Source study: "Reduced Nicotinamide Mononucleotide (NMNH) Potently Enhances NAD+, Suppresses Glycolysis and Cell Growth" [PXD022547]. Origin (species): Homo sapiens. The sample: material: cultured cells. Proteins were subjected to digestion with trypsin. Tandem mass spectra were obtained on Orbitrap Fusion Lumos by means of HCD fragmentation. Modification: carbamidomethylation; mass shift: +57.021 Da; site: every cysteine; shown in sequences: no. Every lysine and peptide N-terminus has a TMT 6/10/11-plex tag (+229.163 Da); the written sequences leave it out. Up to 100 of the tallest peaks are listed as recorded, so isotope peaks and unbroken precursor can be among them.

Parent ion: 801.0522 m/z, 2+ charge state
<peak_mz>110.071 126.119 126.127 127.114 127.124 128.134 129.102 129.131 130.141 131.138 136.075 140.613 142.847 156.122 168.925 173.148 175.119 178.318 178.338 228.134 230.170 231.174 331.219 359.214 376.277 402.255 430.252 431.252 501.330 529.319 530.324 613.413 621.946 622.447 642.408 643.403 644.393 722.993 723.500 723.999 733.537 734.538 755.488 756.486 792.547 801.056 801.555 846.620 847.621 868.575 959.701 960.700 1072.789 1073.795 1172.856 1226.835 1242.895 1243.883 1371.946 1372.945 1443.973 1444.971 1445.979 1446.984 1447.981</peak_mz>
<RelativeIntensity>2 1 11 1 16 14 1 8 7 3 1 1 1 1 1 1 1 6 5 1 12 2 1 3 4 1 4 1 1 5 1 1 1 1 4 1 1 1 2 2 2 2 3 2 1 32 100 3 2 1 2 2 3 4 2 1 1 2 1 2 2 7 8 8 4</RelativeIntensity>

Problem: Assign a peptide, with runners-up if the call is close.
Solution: EAVLLLKK
Confidence: 99%

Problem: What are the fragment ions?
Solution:
126.12 → reporter ion
126.13 → reporter ion
127.12 → reporter ion
128.13 → reporter ion
129.13 → reporter ion
130.14 → reporter ion
131.14 → reporter ion
230.17 → tag ion
231.17 → tag ion isotope
331.22 → a_1
359.21 → b_1
376.28 → y_1
402.26 → a_2
430.25 → b_2
431.25 → b_2 isotope
501.33 → a_3
529.32 → b_3
530.32 → b_3 isotope
613.41 → b_7++
621.95 → y_7++
622.45 → y_7++ isotope
642.41 → b_4
733.54 → y_2
734.54 → y_2 isotope
755.49 → b_5
756.49 → b_5 isotope
792.55 → parent-NH3++
801.06 → parent++
846.62 → y_3
847.62 → y_3 isotope
868.58 → b_6
959.70 → y_4
960.70 → y_4 isotope
1072.79 → y_5
1242.90 → y_7

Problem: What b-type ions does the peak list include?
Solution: b1, b2, b3, b4, b5, b6 and b7.

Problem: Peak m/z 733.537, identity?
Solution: The peak at m/z 733.537 comes from y_2, that is, the last 2 residues (KK), charge 1+.